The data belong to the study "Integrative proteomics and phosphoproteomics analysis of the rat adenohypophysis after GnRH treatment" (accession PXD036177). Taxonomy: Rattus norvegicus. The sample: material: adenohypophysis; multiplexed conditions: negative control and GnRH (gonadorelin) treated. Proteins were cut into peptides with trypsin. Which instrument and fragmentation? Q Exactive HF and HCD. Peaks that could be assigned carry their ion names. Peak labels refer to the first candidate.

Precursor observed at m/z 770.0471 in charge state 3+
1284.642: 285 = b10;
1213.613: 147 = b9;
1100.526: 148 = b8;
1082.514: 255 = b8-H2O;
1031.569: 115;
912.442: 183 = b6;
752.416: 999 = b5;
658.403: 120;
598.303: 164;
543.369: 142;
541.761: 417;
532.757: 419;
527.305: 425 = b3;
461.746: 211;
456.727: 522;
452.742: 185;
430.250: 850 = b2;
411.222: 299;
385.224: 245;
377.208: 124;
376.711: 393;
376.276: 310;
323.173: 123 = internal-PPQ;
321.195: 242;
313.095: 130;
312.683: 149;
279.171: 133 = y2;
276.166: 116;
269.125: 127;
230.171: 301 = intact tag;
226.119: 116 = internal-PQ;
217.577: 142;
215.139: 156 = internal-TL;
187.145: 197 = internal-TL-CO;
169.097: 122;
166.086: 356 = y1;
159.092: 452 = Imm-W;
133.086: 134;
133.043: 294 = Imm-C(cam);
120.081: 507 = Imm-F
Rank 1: [TMT6plex]-AEPPQC[Carbamidomethyl]TSLAWSADGQTLF 0.99
Mods: a TMT 6/10/11-plex tag on the N-terminus and carbamidomethylation on C6; Chemical formula: C99[13C]4H155N24[15N]O33S; Calculated mass: 2307.1044 Da; Mass error: +6.5 ppm; Bond coverage: 9 of 18; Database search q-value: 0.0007; Peptide ends: one end was not made by the enzyme; Order not fixed by the main ion series: A1-E2, P4-Q5, T7-S8, W11-T17